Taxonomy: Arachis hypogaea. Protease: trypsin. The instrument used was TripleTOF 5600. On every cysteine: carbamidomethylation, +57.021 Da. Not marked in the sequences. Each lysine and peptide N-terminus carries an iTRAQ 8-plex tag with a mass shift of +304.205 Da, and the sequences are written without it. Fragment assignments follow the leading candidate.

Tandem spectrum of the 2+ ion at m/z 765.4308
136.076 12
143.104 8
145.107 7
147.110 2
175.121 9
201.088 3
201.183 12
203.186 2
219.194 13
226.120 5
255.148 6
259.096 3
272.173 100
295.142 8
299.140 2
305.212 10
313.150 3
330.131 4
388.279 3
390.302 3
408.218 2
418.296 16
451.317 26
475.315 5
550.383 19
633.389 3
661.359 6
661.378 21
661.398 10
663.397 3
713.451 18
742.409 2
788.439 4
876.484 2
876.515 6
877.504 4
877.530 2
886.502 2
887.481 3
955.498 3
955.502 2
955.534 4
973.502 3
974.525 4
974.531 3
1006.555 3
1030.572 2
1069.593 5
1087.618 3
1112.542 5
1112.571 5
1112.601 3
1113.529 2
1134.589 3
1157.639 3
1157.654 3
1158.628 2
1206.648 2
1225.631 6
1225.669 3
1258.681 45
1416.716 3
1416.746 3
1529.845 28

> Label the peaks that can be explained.
ion	m/z
y1	175.121
y2	272.173
y6	742.409
y10	1112.571
b1	418.296
b2	475.315
b5	788.439
b7	1030.572
b9	1258.681
y2-NH3	255.148
a1	390.302
precursor	1529.845
whole tag	305.212

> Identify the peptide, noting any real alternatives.
IGPTDLEIDPR (very strong, 99%)

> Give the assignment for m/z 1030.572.
m/z 1030.572 is labelled b7, which refers to the first 7 residues (IGPTDLE), charge 1+.

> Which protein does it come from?
Subtilisin-like protease SBT1.4 (Ahy_B09g095895, A0A444XH30), residues 531 to 541; it is shared, with other genes numbering 1.